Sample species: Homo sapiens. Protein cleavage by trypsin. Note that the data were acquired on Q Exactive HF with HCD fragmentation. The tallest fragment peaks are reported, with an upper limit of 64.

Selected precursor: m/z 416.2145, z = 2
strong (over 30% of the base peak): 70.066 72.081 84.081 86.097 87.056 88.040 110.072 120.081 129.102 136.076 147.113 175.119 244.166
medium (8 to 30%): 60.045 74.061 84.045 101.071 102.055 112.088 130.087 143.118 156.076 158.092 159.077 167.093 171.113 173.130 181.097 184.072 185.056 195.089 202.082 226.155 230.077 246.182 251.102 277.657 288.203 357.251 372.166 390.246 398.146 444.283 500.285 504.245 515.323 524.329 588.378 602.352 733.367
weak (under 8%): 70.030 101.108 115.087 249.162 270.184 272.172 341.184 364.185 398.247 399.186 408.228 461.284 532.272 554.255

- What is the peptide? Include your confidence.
    NDSASLPK - 99%

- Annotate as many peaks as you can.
  147.113 [y1], 244.166 [y2], 357.251 [y3], 444.283 [y4], 515.323 [y5], 602.352 [y6], 230.077 [b2], 129.102 [y1-18], 130.087 [y1-17], 226.155 [y2-18], 249.162 [y5-18^2+], 87.056 [a1], 202.082 [a2], 60.045 [Imm-S], 70.066 [Imm-P], 84.081 [Imm-K-17], 86.097 [Imm-L/I], 88.040 [Imm-D], 101.108 [Imm-K]

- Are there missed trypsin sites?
  No.

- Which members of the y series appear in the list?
  y1, y2, y3, y4, y5 and y6.

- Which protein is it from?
  UPF0688 protein C1orf174 (C1orf174, Q8IYL3), residues 78 to 85.